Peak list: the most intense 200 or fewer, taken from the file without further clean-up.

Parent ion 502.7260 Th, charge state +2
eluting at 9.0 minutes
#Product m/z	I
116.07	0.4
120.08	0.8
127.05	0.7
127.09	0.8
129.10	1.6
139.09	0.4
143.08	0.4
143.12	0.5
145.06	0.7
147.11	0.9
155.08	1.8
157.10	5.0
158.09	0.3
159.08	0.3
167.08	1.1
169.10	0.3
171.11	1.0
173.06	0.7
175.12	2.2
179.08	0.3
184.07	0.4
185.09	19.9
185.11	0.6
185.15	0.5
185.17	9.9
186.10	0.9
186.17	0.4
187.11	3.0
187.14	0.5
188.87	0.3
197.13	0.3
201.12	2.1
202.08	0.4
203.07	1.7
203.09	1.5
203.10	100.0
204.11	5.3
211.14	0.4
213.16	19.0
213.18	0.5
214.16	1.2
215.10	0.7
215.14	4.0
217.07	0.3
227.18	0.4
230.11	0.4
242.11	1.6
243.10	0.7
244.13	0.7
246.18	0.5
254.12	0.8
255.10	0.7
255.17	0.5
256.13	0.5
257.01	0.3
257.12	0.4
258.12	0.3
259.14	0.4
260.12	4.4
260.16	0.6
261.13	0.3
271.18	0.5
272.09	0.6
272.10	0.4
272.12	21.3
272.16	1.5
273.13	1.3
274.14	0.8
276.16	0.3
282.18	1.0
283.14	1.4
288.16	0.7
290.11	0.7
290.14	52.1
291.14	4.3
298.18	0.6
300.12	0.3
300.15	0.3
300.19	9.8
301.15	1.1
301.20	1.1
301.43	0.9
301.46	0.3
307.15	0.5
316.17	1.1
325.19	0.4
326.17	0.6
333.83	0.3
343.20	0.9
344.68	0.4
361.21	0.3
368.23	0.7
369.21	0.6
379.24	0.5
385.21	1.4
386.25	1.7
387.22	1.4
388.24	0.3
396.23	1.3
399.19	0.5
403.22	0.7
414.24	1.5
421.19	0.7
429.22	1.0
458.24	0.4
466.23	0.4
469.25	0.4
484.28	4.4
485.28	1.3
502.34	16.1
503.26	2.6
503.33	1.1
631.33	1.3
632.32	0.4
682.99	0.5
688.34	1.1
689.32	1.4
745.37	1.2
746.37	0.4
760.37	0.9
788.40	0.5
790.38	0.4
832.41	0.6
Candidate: GDSGGPLNC[Carbamidomethyl]K
ID confidence: 75%
Other contenders: none of these, 25%
Precursor neutral mass: 1003.437 Da
Annotated peaks: 129.10 is y1-H2O; 145.06 is a2; 147.11 is y1; 173.06 is b2; 307.15 is y2; 316.17 is y5^2; 344.68 is y6^2; 421.19 is y3; 631.33 is y5; 688.34 is y6; 745.37 is y7; 746.37 is y7+i; 832.41 is y8

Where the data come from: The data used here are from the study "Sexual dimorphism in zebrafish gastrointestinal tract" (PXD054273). The specimen is from Danio rerio. Label-free proteomics of the zebrafish gastrointestinal tract to identify proteins underlying sexual dimorphism in digestion, absorption and drug metabolism. The proteins had been digested by trypsin. Acquired on Q Exactive HF with HCD.